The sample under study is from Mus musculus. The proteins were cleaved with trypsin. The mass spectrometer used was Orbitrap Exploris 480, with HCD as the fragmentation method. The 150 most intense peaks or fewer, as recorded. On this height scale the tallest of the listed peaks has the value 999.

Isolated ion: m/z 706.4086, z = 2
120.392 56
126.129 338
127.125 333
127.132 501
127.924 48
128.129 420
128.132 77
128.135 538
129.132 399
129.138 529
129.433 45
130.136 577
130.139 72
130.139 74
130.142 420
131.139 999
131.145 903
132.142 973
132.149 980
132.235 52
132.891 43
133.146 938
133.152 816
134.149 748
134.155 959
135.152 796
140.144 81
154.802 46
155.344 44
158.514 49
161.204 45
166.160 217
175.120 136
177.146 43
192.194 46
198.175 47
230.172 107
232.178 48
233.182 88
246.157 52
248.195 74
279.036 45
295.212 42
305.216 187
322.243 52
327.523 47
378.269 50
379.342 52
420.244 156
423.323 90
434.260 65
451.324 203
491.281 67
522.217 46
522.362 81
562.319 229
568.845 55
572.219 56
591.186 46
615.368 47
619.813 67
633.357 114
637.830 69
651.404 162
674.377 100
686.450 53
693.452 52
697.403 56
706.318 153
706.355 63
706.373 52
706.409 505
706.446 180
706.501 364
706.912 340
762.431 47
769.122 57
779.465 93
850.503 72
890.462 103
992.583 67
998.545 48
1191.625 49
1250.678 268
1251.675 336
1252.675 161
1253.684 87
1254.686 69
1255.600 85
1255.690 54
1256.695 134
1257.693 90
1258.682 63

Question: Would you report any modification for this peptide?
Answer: Yes, it bears a TMTpro tag on the N-terminus and a TMTpro tag on K8.

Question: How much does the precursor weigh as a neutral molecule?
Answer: (m/z − 1.00728) × 2 = 1410.803 Da.

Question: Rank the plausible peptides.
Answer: (tmtpro)-DAAAQEAK(tmtpro) 0.99

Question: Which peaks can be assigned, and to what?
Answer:
y1	451.324
y2	522.362
y3	651.404
y4	779.465
y5	850.503
y7	992.583
b1	420.244
b2	491.281
b3	562.319
b4	633.357
b6	890.462
y4-NH3	762.431
parent-H2O 2+	697.403
parent 2+	706.409
whole tag	305.216
tag reporter	126.129
tag reporter	127.125
tag reporter	127.132
tag reporter	128.129
tag reporter	128.132
tag reporter	128.135
tag reporter	129.132
tag reporter	129.138
tag reporter	130.136
tag reporter	130.139
tag reporter	130.139
tag reporter	130.142
tag reporter	131.139
tag reporter	131.145
tag reporter	132.142
tag reporter	132.149
tag reporter	133.146
tag reporter	133.152
tag reporter	134.149
tag reporter	134.155
tag reporter	135.152
parent 2+ 13C	706.912